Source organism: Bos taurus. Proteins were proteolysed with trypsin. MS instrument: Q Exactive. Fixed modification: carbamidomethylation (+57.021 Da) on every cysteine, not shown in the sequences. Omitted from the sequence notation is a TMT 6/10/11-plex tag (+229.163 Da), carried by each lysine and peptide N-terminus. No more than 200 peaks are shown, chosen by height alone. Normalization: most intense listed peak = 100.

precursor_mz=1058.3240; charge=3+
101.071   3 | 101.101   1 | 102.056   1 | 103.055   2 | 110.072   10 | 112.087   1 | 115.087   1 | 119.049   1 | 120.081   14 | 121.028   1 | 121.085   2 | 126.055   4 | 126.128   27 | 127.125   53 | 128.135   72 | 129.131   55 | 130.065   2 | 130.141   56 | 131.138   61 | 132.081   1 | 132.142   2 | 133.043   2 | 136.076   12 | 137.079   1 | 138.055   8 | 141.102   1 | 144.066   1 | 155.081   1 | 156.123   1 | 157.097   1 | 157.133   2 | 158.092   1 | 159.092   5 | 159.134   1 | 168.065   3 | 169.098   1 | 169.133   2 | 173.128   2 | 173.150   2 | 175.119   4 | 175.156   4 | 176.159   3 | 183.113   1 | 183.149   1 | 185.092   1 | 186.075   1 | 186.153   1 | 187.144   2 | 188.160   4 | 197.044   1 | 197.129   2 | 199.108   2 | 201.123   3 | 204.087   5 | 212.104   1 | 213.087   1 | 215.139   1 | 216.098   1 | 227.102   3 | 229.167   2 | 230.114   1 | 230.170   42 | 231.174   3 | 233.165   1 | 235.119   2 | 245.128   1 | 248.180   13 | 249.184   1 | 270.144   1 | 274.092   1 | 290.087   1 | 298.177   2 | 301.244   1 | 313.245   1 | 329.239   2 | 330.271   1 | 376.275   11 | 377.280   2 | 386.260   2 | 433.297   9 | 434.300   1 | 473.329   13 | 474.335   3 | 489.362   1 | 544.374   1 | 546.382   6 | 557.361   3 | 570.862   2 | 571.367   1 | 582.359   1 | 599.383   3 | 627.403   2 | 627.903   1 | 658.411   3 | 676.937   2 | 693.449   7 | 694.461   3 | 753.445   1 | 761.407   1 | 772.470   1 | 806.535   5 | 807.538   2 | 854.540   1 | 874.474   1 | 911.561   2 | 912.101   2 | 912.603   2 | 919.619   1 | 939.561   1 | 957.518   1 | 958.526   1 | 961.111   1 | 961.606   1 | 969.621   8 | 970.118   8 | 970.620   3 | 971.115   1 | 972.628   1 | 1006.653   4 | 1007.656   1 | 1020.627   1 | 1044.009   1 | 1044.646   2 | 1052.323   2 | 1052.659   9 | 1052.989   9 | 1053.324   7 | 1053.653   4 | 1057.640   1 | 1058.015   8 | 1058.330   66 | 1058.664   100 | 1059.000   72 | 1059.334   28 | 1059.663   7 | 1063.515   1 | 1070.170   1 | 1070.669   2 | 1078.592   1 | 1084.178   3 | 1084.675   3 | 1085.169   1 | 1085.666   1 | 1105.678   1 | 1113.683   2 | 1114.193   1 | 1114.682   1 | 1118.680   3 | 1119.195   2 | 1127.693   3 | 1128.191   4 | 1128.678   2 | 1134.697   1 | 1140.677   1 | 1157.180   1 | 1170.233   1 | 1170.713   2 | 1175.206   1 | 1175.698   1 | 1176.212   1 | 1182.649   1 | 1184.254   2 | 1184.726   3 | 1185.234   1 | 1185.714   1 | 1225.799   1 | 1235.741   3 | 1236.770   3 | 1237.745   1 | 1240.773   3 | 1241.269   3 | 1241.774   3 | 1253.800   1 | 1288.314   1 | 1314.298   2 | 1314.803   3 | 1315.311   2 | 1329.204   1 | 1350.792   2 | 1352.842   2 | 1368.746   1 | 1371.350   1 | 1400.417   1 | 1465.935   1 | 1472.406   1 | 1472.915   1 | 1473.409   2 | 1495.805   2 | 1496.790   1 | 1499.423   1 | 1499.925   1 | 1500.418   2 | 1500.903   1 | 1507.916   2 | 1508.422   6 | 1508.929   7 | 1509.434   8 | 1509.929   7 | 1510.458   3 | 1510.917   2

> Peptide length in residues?
22 residues long.

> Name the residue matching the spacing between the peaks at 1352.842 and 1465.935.
The spacing of 113.093 matches leucine or isoleucine (L/I), whose residue mass is 113.084.

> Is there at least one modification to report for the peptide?
Nope.

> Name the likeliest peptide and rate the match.
VNRPFLIAIVLKDTQSIIFLGK
Probability: 90%
Other possibilities: none

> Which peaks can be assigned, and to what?
imm. Q 101.071, imm. R-NH3 112.087, imm. F 120.081, imm. F iso1 121.085, reporter 126.128, reporter 127.125, reporter 128.135, reporter 129.131, reporter 130.141, reporter 131.138, reporter iso1 132.142, cleaved tag 230.170, cleaved tag iso1 231.174, a1+ 301.244, b1+ 329.239, y1+ 376.275, y1+ iso1 377.280, y2+ 433.297, y2+ iso1 434.300, y3+ 546.382, b8++ 570.862, b8++ iso1 571.367, b3-NH3+ 582.359, b3+ 599.383, b9++ 627.403, b9++ iso1 627.903, b10++ 676.937, y4+ 693.449, y5+ 806.535, y5+ iso1 807.538, y11++ 854.540, b12++ 912.101, b12++ iso1 912.603, y6+ 919.619, b6-NH3+ 939.561, b13-NH3++ 961.111, b13-NH3++ iso1 961.606, b13++ 969.621, b13++ iso1 970.118, b13++ iso2 970.620, b13++ iso3 971.115, y7+ 1006.653, y7+ iso1 1007.656, parent-H2O+++ 1052.323, y15++ 1052.659, parent+++ 1058.330, parent+++ iso1 1058.664, parent+++ iso2 1059.000, parent+++ iso3 1059.334, b15++ 1084.178, b15++ iso1 1084.675, b15++ iso2 1085.169, b15++ iso3 1085.666, b16-H2O++ 1118.680, b16++ 1127.693, b16++ iso1 1128.191, y8+ 1134.697, b17-H2O++ 1175.206, b17-H2O++ iso1 1175.698, b17++ 1184.254, a9+ 1225.799, y9+ 1235.741, b9-NH3+ 1236.770, b18++ 1240.773, b18++ iso1 1241.269, b18++ iso2 1241.774, b9+ 1253.800, b19++ 1314.298, b19++ iso1 1314.803, b19++ iso2 1315.311, y10+ 1350.792, b10+ 1352.842, b11+ 1465.935

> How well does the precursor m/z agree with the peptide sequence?
A theoretical m/z of 1058.3313 puts the error at -6.9 ppm.